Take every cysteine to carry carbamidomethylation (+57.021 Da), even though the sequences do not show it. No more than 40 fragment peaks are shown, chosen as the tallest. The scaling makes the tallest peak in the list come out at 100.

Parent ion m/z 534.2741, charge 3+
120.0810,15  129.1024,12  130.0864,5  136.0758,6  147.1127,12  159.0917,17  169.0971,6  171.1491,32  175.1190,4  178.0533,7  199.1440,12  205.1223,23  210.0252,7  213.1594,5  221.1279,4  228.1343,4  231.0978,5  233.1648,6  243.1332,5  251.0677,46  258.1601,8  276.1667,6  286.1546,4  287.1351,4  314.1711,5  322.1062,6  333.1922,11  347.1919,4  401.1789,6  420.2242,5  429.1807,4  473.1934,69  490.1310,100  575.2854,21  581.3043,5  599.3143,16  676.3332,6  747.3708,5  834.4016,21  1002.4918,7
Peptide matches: {"VVTGQNPASATPMAEK": "confident, 99%"}
Theoretical neutral mass: 1599.7927 Da | Error: +4.9 ppm | Explained intensity: 32% | Bonds covered: 8 of 15 | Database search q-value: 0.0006 | Source protein: DJ-1/PfpI domain-containing protein (PLOB_00002502, A0ABN8QAI9) | Position in protein: 206-221 | Protein's organism: Porites lobata
Fragment ions: 129.1024 [y1-18] | 130.0864 [y1-17] | 147.1127 [y1] | 171.1491 [a2] | 199.1440 [b2] | 287.1351 [TGQ internal] | 347.1919 [y3] | 401.1789 [TGQN internal] | 429.1807 [PMAE internal] | 575.2854 [y5] | 581.3043 [b6-18] | 599.3143 [b6] | 676.3332 [y6] | 747.3708 [y7] | 834.4016 [y8] | 1002.4918 [y10]

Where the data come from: In terms of species, the sample is from Porites lobata. Coral host S9 fraction in 6 M urea, centrifuged to remove zooxanthellae; reduced, alkylated, trypsin-digested; nanoLC C18 (5-35% acetonitrile, 90 min) on Q Exactive, top-20 DDA, triplicate injections, QC every 5th injection. Experimental condition: material: coral fragment; extract: host S9 post-mitochondrial protein fraction, tryptic digest. The digest was prepared with trypsin. The instrument in this experiment was Q Exactive; ions were fragmented by HCD.